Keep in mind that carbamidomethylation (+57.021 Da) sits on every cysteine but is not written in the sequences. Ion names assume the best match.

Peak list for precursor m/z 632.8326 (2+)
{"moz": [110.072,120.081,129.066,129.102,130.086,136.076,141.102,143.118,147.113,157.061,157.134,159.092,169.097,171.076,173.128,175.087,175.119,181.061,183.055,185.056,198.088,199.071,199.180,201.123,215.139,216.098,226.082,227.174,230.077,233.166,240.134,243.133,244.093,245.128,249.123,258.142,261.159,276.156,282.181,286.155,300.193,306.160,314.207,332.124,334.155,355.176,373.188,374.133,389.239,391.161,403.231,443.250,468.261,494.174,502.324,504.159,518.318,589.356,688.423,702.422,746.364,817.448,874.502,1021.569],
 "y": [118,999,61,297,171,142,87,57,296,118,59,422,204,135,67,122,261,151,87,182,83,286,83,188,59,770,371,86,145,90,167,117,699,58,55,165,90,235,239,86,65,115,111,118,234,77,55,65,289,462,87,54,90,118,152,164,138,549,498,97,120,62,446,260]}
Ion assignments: imm F 120.081 | y1-H2O 129.102 | y1-NH3 130.086 | y1 147.113 | imm W 159.092 | int(SL-CO) 173.128 | int(LL-CO) 199.180 | int(SL) 201.123 | int(LE-CO) 215.139 | a2 216.098 | b2-H2O 226.082 | int(LL) 227.174 | int(LE) 243.133 | b2 244.093 | y2-H2O 258.142 | y2 276.156 | int(VSL-H2O) 282.181 | int(WV) 286.155 | int(VSL) 300.193 | int(FW-CO) 306.160 | int(SLL) 314.207 | int(FW) 334.155 | int(WVS-H2O) 355.176 | int(WVS) 373.188 | b3-NH3 374.133 | y3 389.239 | b3 391.161 | int(SLLE) 443.250 | y4 502.324 | y5 589.356 | y6 688.423 | y7 874.502 | y8 1021.569
Match: NEFWVSLLEK - 0.99
Modifications: none | Formula: C60H89N13O17 | Calculated mass: 1263.6499 Da | Precursor error: +0.6 ppm | Intensity explained: 70% | Cleavages seen: 8 of 9 | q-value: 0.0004 | Observed mass: 1263.651 Da

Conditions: Species in the dataset: Spodoptera frugiperda and Trichoplusia ni. The sample: strain: Sf21; material: cells; extract: tryptic peptides, high pH reversed-phase prefractionated; method: MaxQuant Andromeda peak list, HCD FTMS. The proteins underwent trypsin digestion. Multiply charged fragments may be listed at their singly charged m/z, since the data were charge-deconvoluted.